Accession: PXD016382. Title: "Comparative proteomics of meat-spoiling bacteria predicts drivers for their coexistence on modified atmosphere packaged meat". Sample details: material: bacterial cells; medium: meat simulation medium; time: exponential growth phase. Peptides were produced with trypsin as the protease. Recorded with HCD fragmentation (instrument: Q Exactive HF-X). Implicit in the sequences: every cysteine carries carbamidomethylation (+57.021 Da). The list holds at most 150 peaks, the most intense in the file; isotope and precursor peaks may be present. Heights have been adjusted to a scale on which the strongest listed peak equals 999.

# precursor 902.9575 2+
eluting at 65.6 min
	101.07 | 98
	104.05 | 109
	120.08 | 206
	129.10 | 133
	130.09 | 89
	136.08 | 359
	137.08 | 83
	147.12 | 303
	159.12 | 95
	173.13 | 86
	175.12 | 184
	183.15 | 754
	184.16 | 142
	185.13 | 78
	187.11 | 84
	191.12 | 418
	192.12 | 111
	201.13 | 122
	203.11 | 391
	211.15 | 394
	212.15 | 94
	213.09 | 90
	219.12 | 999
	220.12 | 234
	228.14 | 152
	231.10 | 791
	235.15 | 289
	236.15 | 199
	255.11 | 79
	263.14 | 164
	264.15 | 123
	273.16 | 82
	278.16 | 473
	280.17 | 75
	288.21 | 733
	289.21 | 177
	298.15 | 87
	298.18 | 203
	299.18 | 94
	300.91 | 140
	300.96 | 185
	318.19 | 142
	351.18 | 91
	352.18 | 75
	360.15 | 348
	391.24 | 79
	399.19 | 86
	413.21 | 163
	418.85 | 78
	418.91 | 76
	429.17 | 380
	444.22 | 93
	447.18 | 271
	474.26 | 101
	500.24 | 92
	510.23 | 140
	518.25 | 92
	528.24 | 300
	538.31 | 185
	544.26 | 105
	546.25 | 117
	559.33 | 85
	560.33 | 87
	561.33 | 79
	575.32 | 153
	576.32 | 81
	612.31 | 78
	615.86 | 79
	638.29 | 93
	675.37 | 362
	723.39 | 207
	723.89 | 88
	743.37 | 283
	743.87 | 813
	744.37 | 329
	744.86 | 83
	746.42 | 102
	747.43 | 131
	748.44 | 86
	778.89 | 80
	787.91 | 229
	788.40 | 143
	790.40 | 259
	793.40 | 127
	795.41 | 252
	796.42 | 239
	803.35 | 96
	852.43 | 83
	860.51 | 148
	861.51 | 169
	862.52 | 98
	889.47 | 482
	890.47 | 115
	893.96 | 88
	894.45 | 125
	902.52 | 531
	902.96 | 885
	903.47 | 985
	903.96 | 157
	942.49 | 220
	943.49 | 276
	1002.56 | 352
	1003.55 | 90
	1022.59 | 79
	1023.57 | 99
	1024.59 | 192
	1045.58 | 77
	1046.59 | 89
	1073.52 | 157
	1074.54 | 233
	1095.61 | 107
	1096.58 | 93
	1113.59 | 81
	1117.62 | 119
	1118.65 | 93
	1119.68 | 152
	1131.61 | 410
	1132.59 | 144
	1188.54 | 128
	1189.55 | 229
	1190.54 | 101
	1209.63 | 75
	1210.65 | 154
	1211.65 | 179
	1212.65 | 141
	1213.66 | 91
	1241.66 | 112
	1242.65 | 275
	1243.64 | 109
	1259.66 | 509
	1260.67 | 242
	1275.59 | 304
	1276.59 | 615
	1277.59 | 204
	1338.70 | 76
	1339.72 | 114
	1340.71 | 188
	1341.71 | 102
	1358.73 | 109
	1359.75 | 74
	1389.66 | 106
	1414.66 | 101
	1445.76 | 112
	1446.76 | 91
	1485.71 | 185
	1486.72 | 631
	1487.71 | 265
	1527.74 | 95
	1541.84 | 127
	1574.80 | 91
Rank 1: TEESVQEIVDHFIMK (0.99)
PTMs: none
Chemical formula: C79H125N19O27S
Calculated mass: 1803.8713 Da
Cleavages seen: 14 of 14
Precursor neutral mass: 1803.900 Da
Specificity: one end was not made by the enzyme
Stretches of unproven order: none
Peak assignments: 101.07 -> imm(Q); 104.05 -> imm(M); 120.08 -> imm(F); 129.10 -> y_1-H2O; 130.09 -> y_1-NH3; 147.12 -> y_1; 203.11 -> a_2; 213.09 -> b_2-H2O; 231.10 -> b_2; 278.16 -> y_2; 360.15 -> b_3; 391.24 -> y_3; 429.17 -> b_4-H2O; 444.22 -> internal ESVQ; 447.18 -> b_4; 518.25 -> a_5; 528.24 -> b_5-H2O; 538.31 -> y_4; 546.25 -> b_5; 675.37 -> y_5; 723.39 -> y_12++; 778.89 -> y_13-H2O++; 787.91 -> y_13++; 790.40 -> y_6; 803.35 -> b_7; 852.43 -> y_14++; 889.47 -> y_7; 890.47 -> y_7 iso1; 893.96 -> parent-H2O++; 894.45 -> parent-NH3++; 902.96 -> parent++; 903.47 -> parent++ iso1; 903.96 -> parent++ iso2; 1002.56 -> y_8; 1113.59 -> y_9-H2O; 1131.61 -> y_9; 1241.66 -> y_10-H2O; 1242.65 -> y_10-NH3; 1259.66 -> y_10; 1260.67 -> y_10 iso1; 1340.71 -> y_11-H2O; 1341.71 -> y_11-H2O iso1; 1358.73 -> y_11; 1414.66 -> b_12; 1445.76 -> y_12; 1446.76 -> y_12 iso1; 1527.74 -> b_13; 1574.80 -> y_13